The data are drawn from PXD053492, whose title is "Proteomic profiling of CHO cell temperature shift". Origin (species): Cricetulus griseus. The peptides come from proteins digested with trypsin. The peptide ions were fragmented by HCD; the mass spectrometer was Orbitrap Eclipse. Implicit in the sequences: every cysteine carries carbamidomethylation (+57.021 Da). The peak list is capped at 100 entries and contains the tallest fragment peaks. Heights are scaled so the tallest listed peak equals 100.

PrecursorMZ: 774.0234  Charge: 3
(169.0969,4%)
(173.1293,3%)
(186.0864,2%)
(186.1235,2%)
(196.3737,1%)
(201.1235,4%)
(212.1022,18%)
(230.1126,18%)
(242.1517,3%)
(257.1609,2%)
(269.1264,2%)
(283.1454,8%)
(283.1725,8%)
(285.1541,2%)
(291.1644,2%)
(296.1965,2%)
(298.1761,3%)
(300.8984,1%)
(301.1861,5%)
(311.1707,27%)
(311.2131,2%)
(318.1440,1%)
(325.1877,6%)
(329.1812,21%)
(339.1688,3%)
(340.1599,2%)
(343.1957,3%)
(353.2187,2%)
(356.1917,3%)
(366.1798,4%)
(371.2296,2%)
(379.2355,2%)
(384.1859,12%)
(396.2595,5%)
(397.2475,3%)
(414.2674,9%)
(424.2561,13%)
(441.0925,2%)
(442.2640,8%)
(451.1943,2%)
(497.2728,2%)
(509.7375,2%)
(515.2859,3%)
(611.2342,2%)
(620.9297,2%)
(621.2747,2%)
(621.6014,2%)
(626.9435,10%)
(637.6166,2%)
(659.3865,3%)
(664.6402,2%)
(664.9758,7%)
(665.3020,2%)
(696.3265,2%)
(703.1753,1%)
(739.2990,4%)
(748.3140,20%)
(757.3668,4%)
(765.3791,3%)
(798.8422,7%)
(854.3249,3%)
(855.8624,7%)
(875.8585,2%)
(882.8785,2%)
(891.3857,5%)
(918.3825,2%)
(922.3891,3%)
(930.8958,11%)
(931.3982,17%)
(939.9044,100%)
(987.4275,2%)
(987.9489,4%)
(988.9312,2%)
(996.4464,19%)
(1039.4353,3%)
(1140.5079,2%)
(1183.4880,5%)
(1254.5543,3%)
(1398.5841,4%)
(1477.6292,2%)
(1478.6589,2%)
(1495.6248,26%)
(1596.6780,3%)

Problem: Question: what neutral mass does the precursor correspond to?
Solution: The neutral mass is 2319.048 Da, from (m/z − 1.00728) × 3.

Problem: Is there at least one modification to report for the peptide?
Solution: No, there is none to report.

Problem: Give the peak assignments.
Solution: 169.0969 is internal PA, 173.1293 is internal TV-CO, 186.0864 is internal AN, 186.1235 is y2-H2O, 201.1235 is internal TV, 212.1022 is b3-H2O, 230.1126 is b3, 291.1644 is y3, 301.1861 is a4, 311.1707 is b4-H2O, 329.1812 is b4, 384.1859 is internal PANT, 424.2561 is b5-H2O, 442.2640 is b5, 451.1943 is y4, 611.2342 is y5, 739.2990 is y6, 748.3140 is y15 2+, 798.8422 is y16 2+, 854.3249 is y7, 855.8624 is y17 2+, 882.8785 is y18-NH3 2+, 891.3857 is y18 2+, 930.8958 is y19-H2O 2+, 931.3982 is y19-NH3 2+, 939.9044 is y19 2+, 987.4275 is y20-H2O 2+, 987.9489 is y20-NH3 2+, 996.4464 is y20 2+, 1039.4353 is y9, 1183.4880 is y11, 1398.5841 is y14, 1477.6292 is y15-H2O, 1495.6248 is y15, 1596.6780 is y16

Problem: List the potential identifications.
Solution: GATVLPANTPGSAGSGKDQCCSGK
P(correct): 0.99

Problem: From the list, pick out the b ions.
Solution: b3, b4 and b5.

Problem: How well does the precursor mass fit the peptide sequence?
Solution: The mass error is -4.3 ppm, as the calculated m/z is 774.0267.